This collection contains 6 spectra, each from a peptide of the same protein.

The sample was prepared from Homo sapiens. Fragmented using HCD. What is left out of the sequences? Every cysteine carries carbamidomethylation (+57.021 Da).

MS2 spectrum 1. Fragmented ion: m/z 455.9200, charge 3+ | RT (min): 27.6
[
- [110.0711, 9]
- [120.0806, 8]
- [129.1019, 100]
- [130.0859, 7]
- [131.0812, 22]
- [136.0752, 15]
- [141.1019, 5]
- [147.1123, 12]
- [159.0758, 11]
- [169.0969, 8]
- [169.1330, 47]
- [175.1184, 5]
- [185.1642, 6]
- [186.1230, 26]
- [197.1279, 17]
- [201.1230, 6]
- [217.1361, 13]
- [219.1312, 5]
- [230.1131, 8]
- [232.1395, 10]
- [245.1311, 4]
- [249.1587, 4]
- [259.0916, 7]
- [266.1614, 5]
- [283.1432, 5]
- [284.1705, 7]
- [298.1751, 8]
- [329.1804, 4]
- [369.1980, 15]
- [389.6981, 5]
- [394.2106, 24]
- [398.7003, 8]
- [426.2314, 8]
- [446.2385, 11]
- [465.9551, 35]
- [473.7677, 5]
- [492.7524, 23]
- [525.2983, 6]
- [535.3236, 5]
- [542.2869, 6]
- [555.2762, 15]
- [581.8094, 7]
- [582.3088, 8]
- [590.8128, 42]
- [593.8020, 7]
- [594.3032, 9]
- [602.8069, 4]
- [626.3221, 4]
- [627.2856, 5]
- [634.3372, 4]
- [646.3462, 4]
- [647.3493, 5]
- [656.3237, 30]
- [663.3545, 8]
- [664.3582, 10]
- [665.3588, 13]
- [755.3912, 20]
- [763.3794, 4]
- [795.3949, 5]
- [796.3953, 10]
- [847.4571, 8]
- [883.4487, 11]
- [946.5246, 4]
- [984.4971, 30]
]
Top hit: GKPVTQVTWHGR - good, 90%
Peak annotations: 110.0711 imm H, 169.0969 b2-NH3, 175.1184 y1, 186.1230 b2, 232.1395 y2, 298.1751 internal-PVT, 329.1804 internal-VTQ, 369.1980 y3, 394.2106 y10^3, 426.2314 internal-PVTQ, 492.7524 y8^2, 525.2983 internal-PVTQV, 542.2869 y9^2, 555.2762 y4, 581.8094 y10-H2O^2, 582.3088 y10-H2O^2 isotope, 590.8128 y10^2, 646.3462 y11-NH3^2, 656.3237 y5, 755.3912 y6, 883.4487 y7, 984.4971 y8

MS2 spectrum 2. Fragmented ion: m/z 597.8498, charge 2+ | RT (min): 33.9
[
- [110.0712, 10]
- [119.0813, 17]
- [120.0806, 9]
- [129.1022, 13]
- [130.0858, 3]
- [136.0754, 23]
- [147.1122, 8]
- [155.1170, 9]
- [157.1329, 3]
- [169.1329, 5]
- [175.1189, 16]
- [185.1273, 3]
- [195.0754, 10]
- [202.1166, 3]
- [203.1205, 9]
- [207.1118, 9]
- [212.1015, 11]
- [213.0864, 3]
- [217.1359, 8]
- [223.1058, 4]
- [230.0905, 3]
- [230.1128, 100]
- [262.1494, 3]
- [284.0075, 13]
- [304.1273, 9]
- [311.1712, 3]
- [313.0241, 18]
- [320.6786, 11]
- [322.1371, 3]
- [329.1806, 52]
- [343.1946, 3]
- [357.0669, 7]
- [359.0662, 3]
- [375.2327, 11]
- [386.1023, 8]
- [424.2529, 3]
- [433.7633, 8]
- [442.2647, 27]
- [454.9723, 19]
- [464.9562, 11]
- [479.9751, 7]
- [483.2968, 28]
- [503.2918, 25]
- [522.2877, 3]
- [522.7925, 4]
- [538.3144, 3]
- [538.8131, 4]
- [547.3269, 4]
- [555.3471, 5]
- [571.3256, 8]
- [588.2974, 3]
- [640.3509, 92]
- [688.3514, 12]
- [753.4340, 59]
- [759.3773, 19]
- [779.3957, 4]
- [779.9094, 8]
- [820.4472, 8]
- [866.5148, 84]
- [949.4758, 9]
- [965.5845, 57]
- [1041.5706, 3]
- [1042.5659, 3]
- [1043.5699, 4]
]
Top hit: TQVLIHQLSR - firm, 99%
Peak annotations: 110.0712 imm H, 175.1189 y1, 202.1166 a2, 212.1015 b2-H2O, 213.0864 b2-NH3, 230.1128 b2, 262.1494 y2, 311.1712 b3-H2O, 320.6786 y5^2, 329.1806 b3, 375.2327 y3, 424.2529 b4-H2O, 433.7633 y7^2, 442.2647 b4, 483.2968 y8^2, 503.2918 y4, 538.8131 y9-NH3^2, 547.3269 y9^2, 555.3471 b5, 640.3509 y5, 753.4340 y6, 866.5148 y7, 965.5845 y8

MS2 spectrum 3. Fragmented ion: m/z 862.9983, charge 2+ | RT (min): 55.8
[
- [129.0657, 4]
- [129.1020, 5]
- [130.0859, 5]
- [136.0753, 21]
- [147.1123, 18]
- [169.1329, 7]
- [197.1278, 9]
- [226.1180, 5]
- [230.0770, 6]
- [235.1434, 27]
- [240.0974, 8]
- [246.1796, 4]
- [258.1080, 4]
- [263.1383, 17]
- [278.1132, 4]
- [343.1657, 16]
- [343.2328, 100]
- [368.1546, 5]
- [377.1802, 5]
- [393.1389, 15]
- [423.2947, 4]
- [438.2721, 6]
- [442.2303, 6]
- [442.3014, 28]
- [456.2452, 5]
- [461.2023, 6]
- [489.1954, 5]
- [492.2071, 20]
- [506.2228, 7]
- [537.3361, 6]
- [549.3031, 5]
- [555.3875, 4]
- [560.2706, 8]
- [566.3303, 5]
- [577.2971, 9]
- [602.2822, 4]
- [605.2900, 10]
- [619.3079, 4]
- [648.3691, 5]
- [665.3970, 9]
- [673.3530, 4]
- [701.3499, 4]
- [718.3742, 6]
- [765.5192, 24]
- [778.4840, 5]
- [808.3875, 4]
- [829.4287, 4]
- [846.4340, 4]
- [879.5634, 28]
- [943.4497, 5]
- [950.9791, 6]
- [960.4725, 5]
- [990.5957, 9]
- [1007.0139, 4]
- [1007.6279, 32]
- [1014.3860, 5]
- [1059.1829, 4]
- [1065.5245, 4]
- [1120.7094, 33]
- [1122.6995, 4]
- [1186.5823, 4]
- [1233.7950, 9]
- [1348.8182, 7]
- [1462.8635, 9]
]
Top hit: VYNDLLQNPLLVPVK - firm, 99%
Peak annotations: 129.1020 y1-H2O, 130.0859 y1-NH3, 136.0753 imm Y, 147.1123 y1, 169.1329 internal-VP-CO, 197.1278 internal-VP, 230.0770 internal-ND, 235.1434 a2, 246.1796 y2, 263.1383 b2, 278.1132 internal-YN, 343.2328 y3, 377.1802 b3, 393.1389 internal-YND, 423.2947 internal-PLLV, 438.2721 internal-NPLL, 442.3014 y4, 456.2452 internal-NDLL, 492.2071 b4, 506.2228 internal-YNDL, 555.3875 y5, 577.2971 a5, 605.2900 b5, 701.3499 b6-NH3, 718.3742 b6, 765.5192 y7, 846.4340 b7, 879.5634 y8, 943.4497 b8-NH3, 960.4725 b8, 990.5957 y9-NH3, 1007.6279 y9, 1120.7094 y10, 1233.7950 y11, 1348.8182 y12, 1462.8635 y13

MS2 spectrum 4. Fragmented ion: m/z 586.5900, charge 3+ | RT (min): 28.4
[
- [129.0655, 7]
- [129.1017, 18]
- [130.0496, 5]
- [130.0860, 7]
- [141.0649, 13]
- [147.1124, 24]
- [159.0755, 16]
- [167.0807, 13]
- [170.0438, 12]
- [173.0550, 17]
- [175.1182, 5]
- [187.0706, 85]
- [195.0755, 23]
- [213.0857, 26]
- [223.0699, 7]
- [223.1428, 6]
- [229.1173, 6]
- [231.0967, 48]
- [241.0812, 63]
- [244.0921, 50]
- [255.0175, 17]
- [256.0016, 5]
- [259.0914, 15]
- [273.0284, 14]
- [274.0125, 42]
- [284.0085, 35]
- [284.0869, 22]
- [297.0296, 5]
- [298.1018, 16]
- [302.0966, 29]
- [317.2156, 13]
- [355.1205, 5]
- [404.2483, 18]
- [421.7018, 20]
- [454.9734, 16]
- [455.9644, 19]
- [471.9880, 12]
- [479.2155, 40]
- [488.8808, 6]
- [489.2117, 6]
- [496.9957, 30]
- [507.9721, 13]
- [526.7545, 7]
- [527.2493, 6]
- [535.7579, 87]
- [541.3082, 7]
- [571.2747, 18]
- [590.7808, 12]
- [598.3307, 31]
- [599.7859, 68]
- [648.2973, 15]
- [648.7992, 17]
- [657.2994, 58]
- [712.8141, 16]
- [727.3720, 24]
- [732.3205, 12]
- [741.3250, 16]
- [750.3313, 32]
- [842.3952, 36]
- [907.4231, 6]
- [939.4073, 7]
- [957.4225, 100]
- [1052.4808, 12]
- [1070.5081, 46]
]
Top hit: EEGEDGALDDEGHSGIK - good, 90%
Peak annotations: 129.0655 internal-GA, 129.1017 y1-H2O, 130.0860 y1-NH3, 147.1124 y1, 159.0755 internal-EG-CO, 173.0550 internal-DG, 187.0706 internal-EG, 229.1173 internal-LD, 231.0967 a2, 241.0812 b2-H2O, 244.0921 internal-DGA, 259.0914 b2, 284.0869 internal-GED-H2O, 298.1018 b3-H2O, 302.0966 internal-GED, 317.2156 y3, 404.2483 y4, 421.7018 y8^2, 479.2155 y9^2, 526.7545 y10-H2O^2, 527.2493 y10-NH3^2, 535.7579 y10^2, 541.3082 y5, 571.2747 y11^2, 590.7808 y12-H2O^2, 598.3307 y6, 599.7859 y12^2, 648.2973 y13-H2O^2, 648.7992 y13-H2O^2 isotope, 657.2994 y13^2, 712.8141 y14-H2O^2, 727.3720 y7, 741.3250 y15-H2O^2, 750.3313 y15^2, 842.3952 y8, 939.4073 y9-H2O, 957.4225 y9, 1070.5081 y10

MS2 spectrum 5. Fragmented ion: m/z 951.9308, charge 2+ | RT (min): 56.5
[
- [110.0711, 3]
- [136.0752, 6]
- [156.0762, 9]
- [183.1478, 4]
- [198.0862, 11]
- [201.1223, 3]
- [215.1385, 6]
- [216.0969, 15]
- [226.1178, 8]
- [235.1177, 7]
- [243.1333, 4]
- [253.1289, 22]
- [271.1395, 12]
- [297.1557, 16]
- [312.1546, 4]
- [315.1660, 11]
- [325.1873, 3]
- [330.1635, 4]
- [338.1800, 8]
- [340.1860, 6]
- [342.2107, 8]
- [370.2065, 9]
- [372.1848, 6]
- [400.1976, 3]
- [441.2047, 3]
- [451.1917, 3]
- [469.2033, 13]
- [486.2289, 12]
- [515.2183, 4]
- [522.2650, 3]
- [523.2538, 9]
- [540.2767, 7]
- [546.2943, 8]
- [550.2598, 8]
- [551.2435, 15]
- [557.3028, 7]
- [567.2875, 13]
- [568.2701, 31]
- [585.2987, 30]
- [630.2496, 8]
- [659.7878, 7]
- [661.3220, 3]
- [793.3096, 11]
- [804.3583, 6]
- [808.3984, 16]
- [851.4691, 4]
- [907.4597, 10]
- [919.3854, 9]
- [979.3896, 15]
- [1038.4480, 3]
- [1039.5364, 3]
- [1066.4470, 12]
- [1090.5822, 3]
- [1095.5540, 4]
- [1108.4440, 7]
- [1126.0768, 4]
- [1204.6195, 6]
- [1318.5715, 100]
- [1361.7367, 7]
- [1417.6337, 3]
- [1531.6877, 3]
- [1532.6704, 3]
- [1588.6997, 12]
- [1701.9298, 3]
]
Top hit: NTVGNVPLEWYDDFPH - firm, 99%
Peak annotations: 110.0711 imm H, 136.0752 imm Y, 156.0762 y1, 198.0862 b2-H2O, 201.1223 internal-TV, 215.1385 internal-LE-CO, 216.0969 b2, 235.1177 y2-H2O, 243.1333 internal-LE, 253.1289 y2, 271.1395 internal-VGN, 297.1557 b3-H2O, 315.1660 b3, 340.1860 internal-PLE, 370.2065 internal-VGNV, 372.1848 b4, 400.1976 y3, 469.2033 b5-NH3, 486.2289 b5, 515.2183 y4, 557.3028 a6, 567.2875 b6-H2O, 568.2701 b6-NH3, 585.2987 b6, 630.2496 y5, 659.7878 y10^2, 793.3096 y6, 804.3583 internal-PLEWYD, 907.4597 b9-NH3, 979.3896 y7, 1108.4440 y8, 1318.5715 y10, 1417.6337 y11, 1531.6877 y12, 1588.6997 y13

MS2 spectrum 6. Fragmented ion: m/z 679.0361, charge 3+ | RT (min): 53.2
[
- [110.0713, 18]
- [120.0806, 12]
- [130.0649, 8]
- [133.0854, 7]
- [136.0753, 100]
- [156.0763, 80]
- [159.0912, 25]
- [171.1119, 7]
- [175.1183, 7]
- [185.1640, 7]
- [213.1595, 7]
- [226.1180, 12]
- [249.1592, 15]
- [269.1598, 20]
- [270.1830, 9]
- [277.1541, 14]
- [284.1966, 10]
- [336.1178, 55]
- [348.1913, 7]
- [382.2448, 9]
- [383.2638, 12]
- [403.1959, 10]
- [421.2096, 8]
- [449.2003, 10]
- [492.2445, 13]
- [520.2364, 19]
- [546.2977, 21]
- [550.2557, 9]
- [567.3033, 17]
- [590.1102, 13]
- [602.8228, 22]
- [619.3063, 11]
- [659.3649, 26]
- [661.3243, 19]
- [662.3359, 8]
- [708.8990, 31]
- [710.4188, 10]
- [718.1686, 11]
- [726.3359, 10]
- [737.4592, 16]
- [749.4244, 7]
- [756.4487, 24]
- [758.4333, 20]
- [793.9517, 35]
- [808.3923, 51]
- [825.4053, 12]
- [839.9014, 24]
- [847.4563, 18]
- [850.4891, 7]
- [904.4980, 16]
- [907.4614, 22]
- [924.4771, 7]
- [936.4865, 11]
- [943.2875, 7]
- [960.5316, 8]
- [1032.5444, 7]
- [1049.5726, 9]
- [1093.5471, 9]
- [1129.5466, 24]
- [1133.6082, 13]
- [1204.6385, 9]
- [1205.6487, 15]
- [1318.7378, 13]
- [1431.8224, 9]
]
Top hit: GDYLAVVLATQGHTQVLIH - firm, 99%
Peak annotations: 110.0713 imm H, 136.0753 imm Y, 156.0763 y1, 171.1119 internal-AV, 185.1640 internal-VL-CO, 213.1595 internal-VL, 249.1592 internal-YL-CO, 269.1598 y2, 277.1541 internal-YL, 284.1966 internal-LAV, 336.1178 b3, 348.1913 internal-YLA, 382.2448 y3, 383.2638 internal-LAVV, 421.2096 a4, 449.2003 b4, 492.2445 a5, 520.2364 b5, 567.3033 y10^2, 602.8228 y11^2, 619.3063 b6, 659.3649 y12^2, 708.8990 y13^2, 710.4188 y6, 749.4244 y14-H2O^2, 758.4333 y14^2, 793.9517 y15^2, 850.4891 y16^2, 904.4980 y8, 1133.6082 y10, 1204.6385 y11

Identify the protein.
Ribosome biogenesis protein BOP1 (BOP1, Q14137).

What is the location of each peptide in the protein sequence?
EEGEDGALDDEGHSGIK (79-95), NTVGNVPLEWYDDFPH (134-149), GKPVTQVTWHGR (534-545), GDYLAVVLATQGHTQVLIH (546-564), TQVLIHQLSR (559-568), VYNDLLQNPLLVPVK (694-708).

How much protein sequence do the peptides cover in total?
83 of 746 amino acid residues (11%).